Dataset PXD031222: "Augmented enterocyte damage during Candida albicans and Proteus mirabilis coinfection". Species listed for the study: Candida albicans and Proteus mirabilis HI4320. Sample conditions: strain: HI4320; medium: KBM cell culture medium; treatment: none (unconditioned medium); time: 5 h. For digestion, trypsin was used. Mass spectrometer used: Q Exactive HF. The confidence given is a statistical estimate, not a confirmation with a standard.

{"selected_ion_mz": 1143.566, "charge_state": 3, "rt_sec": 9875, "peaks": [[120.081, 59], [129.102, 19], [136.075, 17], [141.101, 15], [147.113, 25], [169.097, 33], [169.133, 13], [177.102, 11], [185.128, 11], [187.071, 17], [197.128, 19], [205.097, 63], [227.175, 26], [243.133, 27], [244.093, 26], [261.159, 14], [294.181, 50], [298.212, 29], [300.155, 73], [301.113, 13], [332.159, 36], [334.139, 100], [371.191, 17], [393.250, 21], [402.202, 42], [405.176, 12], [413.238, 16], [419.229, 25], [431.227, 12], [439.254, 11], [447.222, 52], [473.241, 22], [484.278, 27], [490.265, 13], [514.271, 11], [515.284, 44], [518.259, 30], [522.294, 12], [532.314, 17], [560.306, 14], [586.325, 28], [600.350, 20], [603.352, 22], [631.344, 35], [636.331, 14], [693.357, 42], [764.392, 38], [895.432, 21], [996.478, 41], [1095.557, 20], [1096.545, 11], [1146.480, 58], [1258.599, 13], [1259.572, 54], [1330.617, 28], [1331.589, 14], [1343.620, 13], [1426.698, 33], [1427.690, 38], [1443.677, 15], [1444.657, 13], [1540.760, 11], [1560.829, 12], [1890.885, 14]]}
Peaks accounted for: 334.139 [b3] | 300.155 [int. GEL] | 205.097 [b2] | 120.081 [immonium F] | 447.222 [b4] | 294.181 [y2] | 693.357 [y6] | 996.478 [y9] | 1427.690 [y13 iso1] | 764.392 [y7] | 332.159 [int. PAY] | 631.344 [b6] | 1426.698 [y13] | 169.097 [int. PA] | 298.212 [int. LLA] | 243.133 [int. EL] | 244.093 [int. QD] | 227.175 [int. LL] | 419.229 [a4] | 147.113 [y1] | 603.352 [a6] | 895.432 [y8] | 393.250 [y3] | 1095.557 [y10] | 129.102 [y1-H2O] | 197.128 [y3++] | 532.314 [a5] | 187.071 [int. GE] | 136.075 [immonium Y] | 413.238 [int. GELL] | 141.101 [int. PA-CO] | 560.306 [b5] | 636.331 [y5] | 1258.599 [y11] | 301.113 [int. GNE] | 522.294 [y4] | 431.227 [int. PAYV] | 185.128 [int. LA] | 177.102 [a2]
Ranking:
#1 FGELLALPYQDRENQDLPAYVTMAGNEVFK	99%
PTMs: none
Formula: C155H234N38O48S
Calculated monoisotopic mass: 3427.6758 Da
Share of listed intensity explained: 68%
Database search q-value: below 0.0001
Taxon: Proteus mirabilis